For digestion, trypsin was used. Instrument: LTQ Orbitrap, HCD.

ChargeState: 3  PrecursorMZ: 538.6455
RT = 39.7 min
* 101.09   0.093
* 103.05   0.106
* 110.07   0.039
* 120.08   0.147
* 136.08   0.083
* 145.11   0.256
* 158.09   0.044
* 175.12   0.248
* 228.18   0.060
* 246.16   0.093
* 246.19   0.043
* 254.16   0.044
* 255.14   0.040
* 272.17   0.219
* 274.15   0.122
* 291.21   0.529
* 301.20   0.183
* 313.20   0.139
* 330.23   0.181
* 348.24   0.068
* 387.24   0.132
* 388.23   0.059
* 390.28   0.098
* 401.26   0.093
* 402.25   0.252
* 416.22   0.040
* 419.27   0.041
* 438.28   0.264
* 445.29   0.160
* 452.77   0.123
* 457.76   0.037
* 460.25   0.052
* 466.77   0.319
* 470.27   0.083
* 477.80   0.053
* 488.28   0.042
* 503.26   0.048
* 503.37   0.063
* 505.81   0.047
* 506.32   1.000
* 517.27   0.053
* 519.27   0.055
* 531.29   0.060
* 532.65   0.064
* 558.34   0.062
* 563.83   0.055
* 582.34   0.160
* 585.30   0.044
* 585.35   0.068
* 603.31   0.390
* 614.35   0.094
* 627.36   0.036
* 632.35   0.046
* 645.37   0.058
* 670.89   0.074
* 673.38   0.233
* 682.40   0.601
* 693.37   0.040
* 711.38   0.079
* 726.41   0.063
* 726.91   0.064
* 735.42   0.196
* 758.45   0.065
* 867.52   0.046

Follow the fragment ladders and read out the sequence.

The precursor, m/z 538.6455 with charge state 3+, has neutral mass 1612.915 Da.

Reading the y ions from the C-terminus, with water plus a proton (19.018) as the start:
y1 291.21: +272.19 = K(+144.10)
y2 438.28: +147.07 = F
y3 585.35: +147.07 = F
y4 682.40: +97.05 = P
Step from the final y ion to the whole peptide (MH+): 931.52 = a gap (residues unknown)

Beginning at a proton (1.007), read the b ions from the N-terminus:
b1 274.15: +273.14 = E with the terminal +144.10
b2 387.24: +113.09 = L/I
b3 488.28: +101.04 = T
b4 603.31: +115.03 = maybe D

From b 603.31, y 682.40 and the neutral mass: 329.22 = a gap, perhaps G + K(+144.10)

Together the steps give [+144.1021]-ELT[gap 115.03][gap 329.22]PFFK[+144.1021], with each open stretch written as its mass. L stands for leucine or isoleucine, which have the same mass.

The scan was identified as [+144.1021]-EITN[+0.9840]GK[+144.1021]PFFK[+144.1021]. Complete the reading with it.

115.03: N[+0.9840], 115.027 by calculation
329.22: GK[+144.1021], 329.218 by calculation
Its calculated mass is 1612.919 Da, and the precursor gives 1612.915.

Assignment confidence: 0.99
Ions assigned: imm. F (120.08) | cleaved tag (145.11) | a1 (246.16) | b1 (274.15) | y1 (291.21) | internal GK[+144.1021] (330.23) | b2 (387.24) | y2 (438.28) | b6-18^2+ (457.76) | b6^2+ (466.77) | b3-18 (470.27) | y5^2+ (477.80) | b3 (488.28) | y6^2+ (506.32) | prec-18^3+ (532.65) | y7^2+ (563.83) | b4-18 (585.30) | y3 (585.35) | b4 (603.31) | y8^2+ (614.35) | y9^2+ (670.89) | y4 (682.40)